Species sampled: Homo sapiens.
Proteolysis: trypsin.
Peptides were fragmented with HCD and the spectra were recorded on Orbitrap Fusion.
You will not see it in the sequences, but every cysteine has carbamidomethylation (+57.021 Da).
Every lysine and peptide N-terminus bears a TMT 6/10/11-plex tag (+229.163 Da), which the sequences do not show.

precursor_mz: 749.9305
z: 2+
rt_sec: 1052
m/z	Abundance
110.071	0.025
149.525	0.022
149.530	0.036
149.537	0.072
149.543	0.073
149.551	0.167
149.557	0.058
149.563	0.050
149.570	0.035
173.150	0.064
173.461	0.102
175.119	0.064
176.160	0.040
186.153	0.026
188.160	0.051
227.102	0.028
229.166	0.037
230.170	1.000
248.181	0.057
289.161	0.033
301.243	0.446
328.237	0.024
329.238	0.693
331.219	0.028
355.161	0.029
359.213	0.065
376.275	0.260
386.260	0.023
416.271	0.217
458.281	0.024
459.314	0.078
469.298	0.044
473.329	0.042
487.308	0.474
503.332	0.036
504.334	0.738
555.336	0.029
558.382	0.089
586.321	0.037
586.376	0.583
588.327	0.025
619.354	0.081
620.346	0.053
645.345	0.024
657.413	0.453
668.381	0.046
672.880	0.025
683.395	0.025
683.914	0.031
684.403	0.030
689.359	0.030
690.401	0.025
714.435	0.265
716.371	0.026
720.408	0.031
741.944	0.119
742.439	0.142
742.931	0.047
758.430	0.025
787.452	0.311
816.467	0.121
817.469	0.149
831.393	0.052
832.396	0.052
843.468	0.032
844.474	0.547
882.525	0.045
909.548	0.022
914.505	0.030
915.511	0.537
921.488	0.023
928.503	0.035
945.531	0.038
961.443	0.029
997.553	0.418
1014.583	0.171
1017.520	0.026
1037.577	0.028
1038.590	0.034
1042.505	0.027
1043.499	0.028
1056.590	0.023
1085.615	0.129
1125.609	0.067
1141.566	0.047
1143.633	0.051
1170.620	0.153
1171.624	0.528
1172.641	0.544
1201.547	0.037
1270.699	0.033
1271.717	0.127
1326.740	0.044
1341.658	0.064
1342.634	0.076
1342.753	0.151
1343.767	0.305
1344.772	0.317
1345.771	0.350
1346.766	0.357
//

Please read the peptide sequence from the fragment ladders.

The precursor, m/z 749.9305 with charge state 2+, has neutral mass 1497.846 Da.

y series, C-terminal residue first, counted from water plus a proton (19.018):
y1 376.275: +357.257 = K(+229.16)
y2 504.334: +128.059 = Q
y? 690.401: +186.067 = possibly W, or A + D, or E + G (order not shown)
y? 787.452: +97.051 = P
y? 844.474: +57.022 = G
How far from the last y ion to MH+? 654.38 = an unassigned stretch

b series, N-terminal residue first, counted from a proton (1.007):
b1 329.238: +328.231 = V with the terminal +229.16
b2 416.271: +87.033 = S
b3 487.308: +71.037 = A

b 487.308 plus y 844.474 differs from the neutral mass plus two protons by 168.08 = possibly A + P (order not shown)

From these steps alone: VSA<gap 168.08>GP<gap 186.067>QK.

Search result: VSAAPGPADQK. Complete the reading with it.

- AP: calculated 168.090, observed 168.08
- AD: calculated 186.064, observed 186.067
Its calculated mass is 1497.856 Da, and the precursor gives 1497.846.

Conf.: 0.85
Fragment annotation:
ion	m/z
intact tag	230.170
a1	301.243
b1	329.238
y1	376.275
b2	416.271
a3	459.314
b3-H2O	469.298
b3	487.308
y2	504.334
y4	690.401
y5	787.452
y6	844.474